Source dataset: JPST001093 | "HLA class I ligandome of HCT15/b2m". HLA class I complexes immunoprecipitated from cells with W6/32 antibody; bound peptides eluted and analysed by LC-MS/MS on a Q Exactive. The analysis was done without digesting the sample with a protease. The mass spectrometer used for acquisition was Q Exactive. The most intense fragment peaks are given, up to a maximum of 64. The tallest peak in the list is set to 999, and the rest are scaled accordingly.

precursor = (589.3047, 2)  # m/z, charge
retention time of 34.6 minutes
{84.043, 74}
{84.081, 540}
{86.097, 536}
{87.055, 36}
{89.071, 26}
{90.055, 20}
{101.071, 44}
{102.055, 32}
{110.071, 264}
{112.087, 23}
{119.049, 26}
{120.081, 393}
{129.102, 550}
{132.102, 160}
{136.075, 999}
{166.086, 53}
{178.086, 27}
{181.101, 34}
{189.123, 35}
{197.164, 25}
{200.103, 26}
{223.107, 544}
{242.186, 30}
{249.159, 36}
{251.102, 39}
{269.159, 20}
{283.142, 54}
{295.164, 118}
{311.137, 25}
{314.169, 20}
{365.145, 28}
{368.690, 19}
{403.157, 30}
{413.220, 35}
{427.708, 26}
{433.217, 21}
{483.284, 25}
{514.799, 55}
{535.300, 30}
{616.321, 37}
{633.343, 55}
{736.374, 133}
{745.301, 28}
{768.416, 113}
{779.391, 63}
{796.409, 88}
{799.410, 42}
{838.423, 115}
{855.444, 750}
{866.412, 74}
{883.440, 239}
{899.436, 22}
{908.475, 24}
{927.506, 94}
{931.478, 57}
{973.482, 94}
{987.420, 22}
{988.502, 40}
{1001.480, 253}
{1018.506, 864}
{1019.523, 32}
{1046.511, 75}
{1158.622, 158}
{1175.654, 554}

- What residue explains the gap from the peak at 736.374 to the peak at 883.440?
  The gap comes to 147.066. The residue that fits is phenylalanine (F), residue mass 147.068.

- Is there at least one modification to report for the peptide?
  No, nothing to report.

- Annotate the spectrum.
  132.102 [y1] | 295.164 [y2] | 799.410 [y6] | 927.506 [y7] | 251.102 [b2] | 535.300 [b4] | 736.374 [b6] | 368.690 [b6 2+] | 883.440 [b7] | 1046.511 [b8] | 866.412 [b7-NH3] | 433.217 [b7-H2O 2+] | 223.107 [a2] | 855.444 [a7] | 1018.506 [a8] | 84.081 [K-NH3 immonium] | 86.097 [L/I immonium] | 87.055 [N immonium] | 112.087 [R-NH3 immonium] | 120.081 [F immonium] | 136.075 [Y immonium]

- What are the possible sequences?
  SYKRSNFYI, 99%